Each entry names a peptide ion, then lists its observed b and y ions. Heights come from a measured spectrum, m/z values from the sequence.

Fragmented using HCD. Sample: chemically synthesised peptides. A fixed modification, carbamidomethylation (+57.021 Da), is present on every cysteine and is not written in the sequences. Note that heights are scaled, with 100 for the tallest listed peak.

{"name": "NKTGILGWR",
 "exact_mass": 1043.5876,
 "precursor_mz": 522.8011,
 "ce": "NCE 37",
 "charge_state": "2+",
 "mz": [802.4570,701.4093,243.1452,531.3038,418.2197,175.1190,644.3879,465.7796,344.1928,361.1983],
 "intensity": [100,72,26,23,16,15,8,7,6,3],
 "ann": ["y7","y6","b2","y4","y3","y1","y5","y8++","b3","y2"]}

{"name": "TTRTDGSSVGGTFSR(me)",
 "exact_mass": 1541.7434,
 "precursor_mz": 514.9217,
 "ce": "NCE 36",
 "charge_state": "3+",
 "mz": [638.3256,806.3639,581.3042,423.2350,575.2784,719.3318,189.1346,276.1666,524.2827,737.3940,632.2998,824.4261,905.4323,359.2037],
 "intensity": [100,40,22,14,11,11,10,8,8,8,7,3,2,1],
 "ann": ["y6","b8","y5","y3","b5","b7","y1","y2","y4","y7","b6","y8","b9","b3"]}

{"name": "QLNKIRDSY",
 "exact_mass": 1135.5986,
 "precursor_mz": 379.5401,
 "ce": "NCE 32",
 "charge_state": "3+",
 "mz": [540.2413,653.3253,182.0812,781.4203,478.2696,448.2352,269.1132,391.2138,895.4632,377.2401,434.7536,242.1499,504.7773,356.1928,484.2878],
 "intensity": [100,98,76,31,30,24,19,14,12,9,8,5,5,3,1],
 "ann": ["y4","y5","y1","y6","b8++","y7++","y2","y6++","y7","b6++","b7++","b2","y8++","b3","b4"]}

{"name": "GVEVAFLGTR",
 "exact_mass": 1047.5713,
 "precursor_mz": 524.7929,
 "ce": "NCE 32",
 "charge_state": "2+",
 "mz": [664.3777,593.3406,157.0972,763.4461,286.1397,892.4887,333.1881,446.2722,385.2082,874.4669,175.1190,276.1666,456.2453,297.1739,603.3137],
 "intensity": [100,56,55,49,44,42,36,31,7,6,5,4,3,2,1],
 "ann": ["y6","y5","b2","y7","b3","y8","y3","y4","b4","b9","y1","y2","b5","y5++","b6"]}